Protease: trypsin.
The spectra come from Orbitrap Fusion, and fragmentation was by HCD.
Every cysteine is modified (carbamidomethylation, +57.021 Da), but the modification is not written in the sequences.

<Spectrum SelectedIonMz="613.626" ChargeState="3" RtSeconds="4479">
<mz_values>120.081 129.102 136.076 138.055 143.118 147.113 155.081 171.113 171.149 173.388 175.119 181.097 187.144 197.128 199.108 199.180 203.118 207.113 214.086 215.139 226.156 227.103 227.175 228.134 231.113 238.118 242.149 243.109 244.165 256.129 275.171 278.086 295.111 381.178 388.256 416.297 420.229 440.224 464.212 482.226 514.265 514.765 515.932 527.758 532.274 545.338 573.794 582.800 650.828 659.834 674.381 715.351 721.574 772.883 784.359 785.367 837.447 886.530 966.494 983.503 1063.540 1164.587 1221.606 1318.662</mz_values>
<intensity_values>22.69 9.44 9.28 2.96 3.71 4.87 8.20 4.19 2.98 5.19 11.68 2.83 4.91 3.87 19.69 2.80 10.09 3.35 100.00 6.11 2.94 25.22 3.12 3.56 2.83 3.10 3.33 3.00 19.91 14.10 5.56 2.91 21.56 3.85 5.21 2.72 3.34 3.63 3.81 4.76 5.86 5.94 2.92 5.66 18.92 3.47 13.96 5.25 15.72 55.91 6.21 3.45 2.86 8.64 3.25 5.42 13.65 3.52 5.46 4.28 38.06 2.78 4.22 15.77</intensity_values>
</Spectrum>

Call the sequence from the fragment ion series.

Given a precursor m/z of 613.626 and a charge of 3+, the neutral mass equals 1837.856 Da.

y ladder (C-terminus first), start = water + proton (19.018):
y1 175.119: +156.101 = R
y3 416.297: +241.178 = a mass that would fit K + L/I
y4 545.338: +129.041 = E
y5 674.381: +129.043 = E
y6 837.447: +163.066 = Y
y7 966.494: +129.047 = E
y8 1063.540: +97.046 = P
y9 1164.587: +101.047 = T
y10 1221.606: +57.019 = G
y11 1318.662: +97.056 = P
Beyond the last y ion, up to the whole peptide (MH+): 520.20 = a gap, left open

From these steps alone: <520.20>PGTPEYEE<241.178>R.

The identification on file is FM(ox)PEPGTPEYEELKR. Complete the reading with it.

- FM(ox)PE: calculated 520.199, observed 520.20
- LK: calculated 241.179, observed 241.178
Peptide mass: 1837.856 Da (calculated).

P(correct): 0.99
Ions assigned: 659.834 (y11 2+), 1063.540 (y8), 227.103 (int PE), 120.081 (imm(F)), 295.111 (b2), 199.108 (int TP), 532.274 (y8 2+), 1318.662 (y11), 650.828 (y11-H2O 2+), 256.129 (int PGT), 573.794 (y9-H2O 2+), 837.447 (y6), 175.119 (y1), 136.076 (imm(Y)), 772.883 (y13 2+), 155.081 (int PG), 674.381 (y5), 966.494 (y7), 582.800 (y9 2+), 482.226 (int PEPGT), 1221.606 (y10), 171.113 (int TP-CO), 381.178 (int PEPG), 545.338 (y4), 715.351 (y12-H2O 2+), 238.118 (int PGT-H2O), 181.097 (int TP-H2O), 231.113 (b2-CH4SO), 1164.587 (y9), 416.297 (y3)